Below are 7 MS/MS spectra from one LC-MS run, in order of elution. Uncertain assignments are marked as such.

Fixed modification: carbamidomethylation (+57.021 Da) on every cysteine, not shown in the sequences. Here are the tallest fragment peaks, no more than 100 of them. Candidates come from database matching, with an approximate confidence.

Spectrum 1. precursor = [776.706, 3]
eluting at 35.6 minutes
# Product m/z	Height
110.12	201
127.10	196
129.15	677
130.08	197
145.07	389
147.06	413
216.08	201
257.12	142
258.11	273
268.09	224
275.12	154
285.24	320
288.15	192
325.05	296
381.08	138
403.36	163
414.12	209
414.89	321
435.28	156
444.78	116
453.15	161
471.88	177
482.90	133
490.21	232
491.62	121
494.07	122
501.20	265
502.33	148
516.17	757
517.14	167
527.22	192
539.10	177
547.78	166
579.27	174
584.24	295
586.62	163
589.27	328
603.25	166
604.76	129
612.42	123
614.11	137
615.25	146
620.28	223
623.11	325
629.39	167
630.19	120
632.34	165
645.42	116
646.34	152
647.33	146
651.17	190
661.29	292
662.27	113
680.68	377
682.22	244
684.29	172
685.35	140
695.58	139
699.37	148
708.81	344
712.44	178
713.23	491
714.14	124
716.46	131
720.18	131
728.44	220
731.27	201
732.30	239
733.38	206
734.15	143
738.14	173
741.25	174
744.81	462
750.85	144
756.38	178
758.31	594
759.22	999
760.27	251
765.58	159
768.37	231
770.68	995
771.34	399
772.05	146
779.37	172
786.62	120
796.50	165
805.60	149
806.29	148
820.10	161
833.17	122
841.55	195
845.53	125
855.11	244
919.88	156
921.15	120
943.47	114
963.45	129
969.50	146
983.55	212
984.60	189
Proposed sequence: KRPWTSPDDSSQDHAEGASKK picked at isotope +1 [0.99]
Share of listed intensity explained: 22%
Bonds covered: 12 of 20
Protein match: SPOC domain-containing protein 1 (Spocd1, B1ASB6)
Protein positions: 294-314
Ion assignments:
770.68 prec-H2O(3+)
129.15 y(1)-H2O
147.06 y(1)
680.68 y(13)(2+)
623.11 y(12)(2+)
285.24 b(2)
855.11 b(15)(2+)
490.21 y(5)
983.55 b(18)(2+)
110.12 H immonium
756.38 b(6)
579.27 y(11)(2+)
629.39 b(11)(2+)
275.12 y(2)
750.85 b(13)(2+)
257.12 a(2) or y(2)-H2O
786.62 y(15)(2+)

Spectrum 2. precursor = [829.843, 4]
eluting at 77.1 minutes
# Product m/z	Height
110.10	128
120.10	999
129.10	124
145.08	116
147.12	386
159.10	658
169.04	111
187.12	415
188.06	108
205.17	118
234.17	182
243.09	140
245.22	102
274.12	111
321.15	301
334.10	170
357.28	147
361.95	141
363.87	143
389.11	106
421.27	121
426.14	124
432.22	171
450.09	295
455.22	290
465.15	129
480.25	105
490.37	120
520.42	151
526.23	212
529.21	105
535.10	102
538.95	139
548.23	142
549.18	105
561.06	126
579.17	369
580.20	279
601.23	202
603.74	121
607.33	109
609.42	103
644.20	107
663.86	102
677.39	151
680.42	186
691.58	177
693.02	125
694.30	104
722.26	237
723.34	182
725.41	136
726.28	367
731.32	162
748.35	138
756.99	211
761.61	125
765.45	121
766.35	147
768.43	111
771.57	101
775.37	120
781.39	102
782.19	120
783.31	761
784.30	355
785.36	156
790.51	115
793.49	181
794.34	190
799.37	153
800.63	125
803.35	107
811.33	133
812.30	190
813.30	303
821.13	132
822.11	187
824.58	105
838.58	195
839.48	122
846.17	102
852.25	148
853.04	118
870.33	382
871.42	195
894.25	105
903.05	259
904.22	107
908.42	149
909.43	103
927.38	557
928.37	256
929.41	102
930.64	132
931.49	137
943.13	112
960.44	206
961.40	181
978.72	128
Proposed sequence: VSPVHCLDEEDDDEDRASGDFGSGFEESSK picked at isotope +1 [0.99]
Share of listed intensity explained: 43%
Bonds covered: 14 of 29
Protein match: Collagen alpha-1(XVIII) chain (Col18a1, P39061)
Protein positions: 682-711
Ion assignments:
120.10 F immonium
783.31 y(7)
159.10 a(2)
927.38 y(9)
187.12 b(2)
147.12 y(1)
870.33 y(8)
579.17 y(5)
726.28 y(6)
784.30 y(7)+i
321.15 y(3)
450.09 y(4)
903.05 y(17)(2+)
928.37 y(9)+i
960.44 y(18)(2+)
871.42 y(8)+i
838.58 y(16)(2+)
234.17 y(2)
432.22 y(4)-H2O
908.42 b(8)
110.10 H immonium
129.10 y(1)-H2O
775.37 b(7)-H2O
169.04 b(2)-H2O
909.43 b(8)+i

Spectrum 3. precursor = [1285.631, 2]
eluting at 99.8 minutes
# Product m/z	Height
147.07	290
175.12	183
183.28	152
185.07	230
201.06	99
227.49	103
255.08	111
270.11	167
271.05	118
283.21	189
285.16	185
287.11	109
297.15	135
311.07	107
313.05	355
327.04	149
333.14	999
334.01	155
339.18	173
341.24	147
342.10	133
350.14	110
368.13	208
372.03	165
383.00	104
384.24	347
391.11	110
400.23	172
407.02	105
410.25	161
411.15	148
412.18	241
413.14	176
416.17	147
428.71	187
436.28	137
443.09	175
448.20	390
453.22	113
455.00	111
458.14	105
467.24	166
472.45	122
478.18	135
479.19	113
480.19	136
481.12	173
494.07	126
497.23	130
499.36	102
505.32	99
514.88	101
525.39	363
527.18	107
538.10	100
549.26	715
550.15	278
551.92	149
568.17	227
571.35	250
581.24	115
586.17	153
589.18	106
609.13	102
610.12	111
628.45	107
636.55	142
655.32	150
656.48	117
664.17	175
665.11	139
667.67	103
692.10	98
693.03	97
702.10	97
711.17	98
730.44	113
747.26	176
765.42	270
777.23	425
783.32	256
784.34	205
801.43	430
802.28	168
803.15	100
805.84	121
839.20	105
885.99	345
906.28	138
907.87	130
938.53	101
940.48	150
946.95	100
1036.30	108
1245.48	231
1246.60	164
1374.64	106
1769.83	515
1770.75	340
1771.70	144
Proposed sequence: LVGAASSSQPGQIEPLEELDTN[Deamidated]SAR [0.98]
Share of listed intensity explained: 39%
Bonds covered: 15 of 24
Protein match: SPOC domain-containing protein 1 (Spocd1, B1ASB6)
Protein positions: 341-365
Ion assignments:
333.14 y(3)
549.26 y(5)
1769.83 y(16)
801.43 b(9)
777.23 y(7)
448.20 y(4)
384.24 a(5)
1770.75 y(16)+i
550.15 y(5)+i
783.32 b(9)-H2O
412.18 b(5)
1245.48 y(11)
185.07 a(2)
175.12 y(1)
664.17 y(6)
802.28 b(9)+i
270.11 b(3)
1246.60 y(11)+i
586.17 b(7)
655.32 b(8)-H2O
341.24 b(4)
906.28 y(8)
1374.64 y(12)
499.36 b(6)

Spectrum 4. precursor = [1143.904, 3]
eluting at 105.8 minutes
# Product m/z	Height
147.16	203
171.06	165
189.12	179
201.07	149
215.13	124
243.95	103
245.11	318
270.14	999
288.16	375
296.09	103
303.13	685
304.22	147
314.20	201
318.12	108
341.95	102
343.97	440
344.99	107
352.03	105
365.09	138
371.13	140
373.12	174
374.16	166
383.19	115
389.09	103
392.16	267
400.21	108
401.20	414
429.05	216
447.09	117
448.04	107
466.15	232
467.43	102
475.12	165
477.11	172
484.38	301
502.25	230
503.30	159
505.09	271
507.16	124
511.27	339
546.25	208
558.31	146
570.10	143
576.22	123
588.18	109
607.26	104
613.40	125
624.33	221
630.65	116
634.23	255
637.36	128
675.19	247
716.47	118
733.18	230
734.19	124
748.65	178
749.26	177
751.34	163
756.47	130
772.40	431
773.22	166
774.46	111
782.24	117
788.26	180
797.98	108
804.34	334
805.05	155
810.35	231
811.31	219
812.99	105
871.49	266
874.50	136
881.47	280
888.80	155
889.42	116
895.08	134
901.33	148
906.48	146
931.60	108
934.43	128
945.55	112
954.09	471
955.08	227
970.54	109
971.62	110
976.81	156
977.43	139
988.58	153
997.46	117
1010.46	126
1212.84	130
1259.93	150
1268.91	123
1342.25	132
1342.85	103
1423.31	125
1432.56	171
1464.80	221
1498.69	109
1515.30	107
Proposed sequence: STVLTPM[Oxidation]FIETQASPSILHTQTQEGPLSDQR picked at isotope +1 [0.75]; else STVLTPM[Oxidation]FIETQ[Deamidated]ASPSILHTQTQEGPLSDQR [0.05]
Either deamidation, or the instrument picked a heavier isotope.
Protein match: DNA-dependent protein kinase catalytic subunit (Prkdc, P97313)
Protein positions: 2595-2625
Ion assignments for the first candidate:
270.14 b(3)-H2O
303.13 y(2)
954.09 y(17)(2+)
772.40 y(7)
401.20 b(4)
288.16 b(3)
505.09 y(4)
810.35 b(15)(2+)
502.25 b(5)
189.12 b(2)
773.22 y(7)+i
171.06 b(2)-H2O
988.58 y(18)-H2O(2+) or b(9)-H2O
901.33 y(8)
1342.25 y(24)(2+)
1268.91 y(23)(2+)
997.46 y(18)(2+)
383.19 b(4)-H2O
400.21 y(3)-H2O

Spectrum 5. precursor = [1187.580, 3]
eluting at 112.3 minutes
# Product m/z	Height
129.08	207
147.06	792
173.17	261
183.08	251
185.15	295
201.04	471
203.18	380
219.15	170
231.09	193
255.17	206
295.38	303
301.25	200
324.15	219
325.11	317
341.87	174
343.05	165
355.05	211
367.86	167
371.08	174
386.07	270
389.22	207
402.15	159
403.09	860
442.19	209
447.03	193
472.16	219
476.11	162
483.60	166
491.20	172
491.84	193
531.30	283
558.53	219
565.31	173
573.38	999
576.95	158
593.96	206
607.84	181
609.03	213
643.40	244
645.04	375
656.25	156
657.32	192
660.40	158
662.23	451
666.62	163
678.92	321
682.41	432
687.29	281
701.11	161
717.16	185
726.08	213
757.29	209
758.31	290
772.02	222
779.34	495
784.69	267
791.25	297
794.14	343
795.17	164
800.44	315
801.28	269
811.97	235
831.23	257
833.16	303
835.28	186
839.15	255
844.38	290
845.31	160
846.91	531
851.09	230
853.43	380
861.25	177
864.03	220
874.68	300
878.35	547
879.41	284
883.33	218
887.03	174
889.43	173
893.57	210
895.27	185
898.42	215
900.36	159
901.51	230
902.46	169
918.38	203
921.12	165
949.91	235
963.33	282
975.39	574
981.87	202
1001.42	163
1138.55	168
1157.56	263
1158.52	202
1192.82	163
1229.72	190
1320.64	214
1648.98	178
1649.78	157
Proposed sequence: SEKDM[Oxidation]LASPSTSGQLSQFGASLYGQQSALGLPMR picked at isotope +2 [0.90]
Share of listed intensity explained: 22%
Bonds covered: 11 of 33
Protein match: CCR4-NOT transcription complex subunit 2 (Cnot2, Q8C5L3)
Protein positions: 54-87
Ion assignments:
573.38 y(5)
403.09 y(3)
975.39 b(9)
878.35 b(8)
791.25 b(7)
844.38 y(8)
879.41 b(8)+i
1157.56 y(11)
173.17 b(3)(2+)
898.42 y(17)(2+)
1320.64 y(12)
442.19 b(4)-H2O
757.29 y(7)
1158.52 y(11)+i
861.25 b(8)-NH3
845.31 y(8)+i

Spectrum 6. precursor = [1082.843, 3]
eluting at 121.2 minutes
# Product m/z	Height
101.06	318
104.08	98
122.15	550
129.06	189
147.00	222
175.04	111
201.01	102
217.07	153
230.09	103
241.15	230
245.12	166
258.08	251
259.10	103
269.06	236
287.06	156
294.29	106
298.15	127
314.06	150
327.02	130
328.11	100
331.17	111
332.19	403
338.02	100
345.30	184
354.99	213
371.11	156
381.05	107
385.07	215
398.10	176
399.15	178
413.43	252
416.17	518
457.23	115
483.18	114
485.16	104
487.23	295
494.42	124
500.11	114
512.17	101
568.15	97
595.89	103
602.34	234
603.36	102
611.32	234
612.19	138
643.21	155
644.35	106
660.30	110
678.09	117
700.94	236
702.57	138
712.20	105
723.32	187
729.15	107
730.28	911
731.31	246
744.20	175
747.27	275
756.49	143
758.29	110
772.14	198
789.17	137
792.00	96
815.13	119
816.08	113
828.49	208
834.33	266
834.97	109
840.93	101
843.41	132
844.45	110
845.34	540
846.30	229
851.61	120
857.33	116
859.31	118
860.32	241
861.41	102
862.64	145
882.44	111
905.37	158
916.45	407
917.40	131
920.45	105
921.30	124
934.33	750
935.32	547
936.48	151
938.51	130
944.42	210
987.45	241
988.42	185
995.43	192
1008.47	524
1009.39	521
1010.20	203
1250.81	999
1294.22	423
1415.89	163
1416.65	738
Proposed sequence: ASQEPFSPAEDVMETDLLEGLAAN[Deamidated]QDRPSK [0.50]; else ASQEPFSPAEDVMETDLLEGLAANQ[Deamidated]DRPSK [0.40]
Too few site-determining ions to place the modification firmly.
Ion assignments for the first candidate:
1250.81 y(23)(2+)
730.28 y(6)
1416.65 y(26)(2+)
845.34 y(7)
416.17 b(4)
1294.22 y(24)(2+)
916.45 y(8)
487.23 y(4)
747.27 b(7)
731.31 y(6)+i
987.45 y(9)
269.06 b(3)-H2O
602.34 y(5)
846.30 y(7)+i
147.00 y(1)
995.43 y(18)(2+)
129.06 y(1)-H2O
988.42 y(9)+i
399.15 b(4)-NH3
398.10 b(4)-H2O
287.06 b(3)
643.21 b(6)-NH3
217.07 y(2)-NH3
917.40 y(8)+i
494.42 y(9)(2+)
331.17 y(3)
660.30 b(6)
603.36 y(5)+i
104.08 M immonium

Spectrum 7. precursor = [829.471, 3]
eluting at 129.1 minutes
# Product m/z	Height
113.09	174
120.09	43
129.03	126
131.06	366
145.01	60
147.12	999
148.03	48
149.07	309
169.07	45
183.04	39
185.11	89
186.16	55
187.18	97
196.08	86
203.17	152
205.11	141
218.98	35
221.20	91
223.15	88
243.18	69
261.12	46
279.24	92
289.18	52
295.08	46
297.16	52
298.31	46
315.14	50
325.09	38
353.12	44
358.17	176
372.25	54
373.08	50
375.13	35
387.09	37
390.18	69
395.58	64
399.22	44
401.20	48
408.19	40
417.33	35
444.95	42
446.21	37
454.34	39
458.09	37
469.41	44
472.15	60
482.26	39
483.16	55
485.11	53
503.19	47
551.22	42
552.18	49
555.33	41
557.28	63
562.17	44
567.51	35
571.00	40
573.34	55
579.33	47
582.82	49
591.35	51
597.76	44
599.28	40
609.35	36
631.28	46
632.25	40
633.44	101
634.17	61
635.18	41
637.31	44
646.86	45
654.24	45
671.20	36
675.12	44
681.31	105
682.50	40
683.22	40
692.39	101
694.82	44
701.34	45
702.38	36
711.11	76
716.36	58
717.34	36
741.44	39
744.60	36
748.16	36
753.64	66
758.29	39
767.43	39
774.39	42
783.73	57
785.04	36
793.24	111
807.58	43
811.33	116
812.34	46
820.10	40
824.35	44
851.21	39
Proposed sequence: LAVSQVPRSGKPAELLKMFGIDK picked at isotope +2 [0.60]; else LAVSQ[Deamidated]VPRSGKPAELLKMFGIDK picked at isotope +1 [0.30]
Either deamidation, or the instrument picked a heavier isotope.
Protein match: Transketolase (Tkt, P40142)
Protein positions: 587-609
Ion assignments for the first candidate:
147.12 y(1)
358.17 y(3)-NH3
129.03 y(1)-H2O
681.31 y(12)(2+)
692.39 y(6)-H2O
185.11 b(2)
579.33 y(5)
120.09 F immonium
375.13 y(3)

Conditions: The sample was prepared from Mus musculus. The study asks how the piRNA-guided protein MIWI2 directs de novo DNA methylation of young transposable elements in male foetal germ cells. Anti-HA affinity purifications from foetal testes of mice carrying HA-tagged SPOCD1 were compared with the same purification from wild-type testes to find SPOCD1-associated proteins, with lysates treated with benzonase. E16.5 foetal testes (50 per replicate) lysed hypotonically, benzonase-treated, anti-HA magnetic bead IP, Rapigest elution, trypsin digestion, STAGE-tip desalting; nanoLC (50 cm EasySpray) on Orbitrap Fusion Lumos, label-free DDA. Sample conditions: material: foetal testis; time: embryonic day 16.5; genotype: Spocd1 HA-tagged (Spocd1HA/+); treatment: benzonase; extract: anti-HA immunoprecipitation. The proteins underwent trypsin digestion. The mass spectrometer used was Orbitrap Fusion Lumos, with HCD as the fragmentation method. The fragment scans are low resolution (about ±0.5 m/z).